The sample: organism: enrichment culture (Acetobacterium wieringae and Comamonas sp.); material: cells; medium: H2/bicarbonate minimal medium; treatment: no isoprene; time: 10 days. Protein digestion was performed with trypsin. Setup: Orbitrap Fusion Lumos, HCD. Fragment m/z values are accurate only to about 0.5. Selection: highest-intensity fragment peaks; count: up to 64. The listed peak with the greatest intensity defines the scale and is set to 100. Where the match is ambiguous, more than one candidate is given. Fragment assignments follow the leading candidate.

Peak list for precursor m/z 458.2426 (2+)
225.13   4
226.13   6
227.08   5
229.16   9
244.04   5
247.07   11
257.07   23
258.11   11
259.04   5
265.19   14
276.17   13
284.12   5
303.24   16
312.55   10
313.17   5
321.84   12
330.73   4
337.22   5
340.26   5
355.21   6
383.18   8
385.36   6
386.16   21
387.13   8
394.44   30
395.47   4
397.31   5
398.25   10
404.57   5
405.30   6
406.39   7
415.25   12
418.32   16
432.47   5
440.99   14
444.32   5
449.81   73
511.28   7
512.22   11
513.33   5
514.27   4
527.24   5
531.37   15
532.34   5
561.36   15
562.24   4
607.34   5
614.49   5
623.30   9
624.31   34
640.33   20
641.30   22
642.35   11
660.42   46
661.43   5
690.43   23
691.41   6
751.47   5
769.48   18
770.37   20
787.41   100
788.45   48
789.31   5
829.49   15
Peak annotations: 276.17 y_2 +EK, 405.30 y_3 +E, 561.36 y_5 +GV, 690.43 y_6 +E, 787.41 y_7 +P, 394.44 y_7²⁺, 226.13 b_2 +KP, 355.21 b_3 +E, 511.28 b_5 +GV, 640.33 b_6 +E, 769.48 b_7 +E, 770.37 y_7-NH3, 337.22 b_3-H2O, 623.30 b_6-NH3, 751.47 b_7-H2O, 562.24 y_5 M+1, 691.41 y_6 M+1, 788.45 y_7 M+1
Candidate: KPEGVEEK
Probability correct: 99%
Modifications: none
Molecular formula: C39H66N10O15
Calculated monoisotopic mass: 914.4709 Da
Precursor mass error: -0.3 ppm
Share of listed intensity explained: 39%
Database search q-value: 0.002
Precursor neutral mass: 914.471 Da